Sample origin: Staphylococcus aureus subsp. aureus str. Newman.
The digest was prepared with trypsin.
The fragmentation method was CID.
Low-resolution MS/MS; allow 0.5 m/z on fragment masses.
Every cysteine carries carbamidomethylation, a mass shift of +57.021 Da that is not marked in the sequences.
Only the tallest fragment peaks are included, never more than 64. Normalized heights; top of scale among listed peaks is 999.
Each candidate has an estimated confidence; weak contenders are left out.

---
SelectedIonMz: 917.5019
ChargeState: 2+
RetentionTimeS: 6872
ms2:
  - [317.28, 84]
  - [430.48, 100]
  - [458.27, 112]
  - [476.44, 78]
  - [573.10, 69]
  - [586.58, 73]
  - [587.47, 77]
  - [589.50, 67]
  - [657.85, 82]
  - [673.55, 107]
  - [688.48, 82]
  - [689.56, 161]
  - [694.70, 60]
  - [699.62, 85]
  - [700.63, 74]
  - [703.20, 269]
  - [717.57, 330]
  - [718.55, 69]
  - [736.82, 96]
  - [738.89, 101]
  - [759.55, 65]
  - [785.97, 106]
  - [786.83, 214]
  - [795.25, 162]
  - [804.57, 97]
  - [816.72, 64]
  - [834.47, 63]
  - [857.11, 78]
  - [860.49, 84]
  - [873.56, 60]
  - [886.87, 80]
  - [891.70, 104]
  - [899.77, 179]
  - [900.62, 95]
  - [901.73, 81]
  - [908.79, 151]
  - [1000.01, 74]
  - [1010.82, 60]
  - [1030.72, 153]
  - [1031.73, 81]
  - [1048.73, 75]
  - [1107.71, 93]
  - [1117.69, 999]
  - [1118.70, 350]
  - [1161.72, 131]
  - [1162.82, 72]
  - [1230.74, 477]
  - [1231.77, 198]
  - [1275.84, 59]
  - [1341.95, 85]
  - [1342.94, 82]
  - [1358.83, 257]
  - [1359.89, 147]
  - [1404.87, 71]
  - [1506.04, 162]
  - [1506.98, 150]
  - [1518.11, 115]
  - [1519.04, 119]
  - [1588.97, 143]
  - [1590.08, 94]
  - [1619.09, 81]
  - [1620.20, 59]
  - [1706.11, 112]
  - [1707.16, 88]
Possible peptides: {"KSIFQISDEINELAVK": "secure, 99%"}
PTMs: none | Monoisotopic mass: 1832.9884 Da | Backbone bonds with an ion: 13 of 15 | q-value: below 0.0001 | From protein: Dihydrolipoyllysine-residue acetyltransferase component of pyruvate dehydrogenase complex (pdhC, Q59821) | Species: Staphylococcus aureus | Residues the ladder does not order: D8-E9, V15-K16
Peak identities:
- 317.28: y3
- 430.48: y4
- 476.44: b4
- 586.58: b5-H2O
- 587.47: b5-NH3
- 673.55: y6
- 689.56: a6
- 699.62: b6-H2O
- 703.20: b12²⁺
- 717.57: b6
- 718.55: b6 13C
- 759.55: b13²⁺
- 795.25: b14²⁺
- 804.57: b7
- 908.79: p-H2O²⁺
- 1030.72: y9
- 1031.73: y9 13C
- 1048.73: b9
- 1117.69: y10
- 1118.70: y10 13C
- 1161.72: b10
- 1162.82: b10 13C
- 1230.74: y11
- 1231.77: y11 13C
- 1275.84: b11
- 1358.83: y12
- 1359.89: y12 13C
- 1404.87: b12
- 1506.04: y13
- 1506.98: y13 13C
- 1588.97: b14
- 1590.08: b14 13C
- 1619.09: y14
- 1620.20: y14 13C
- 1706.11: y15
- 1707.16: y15 13C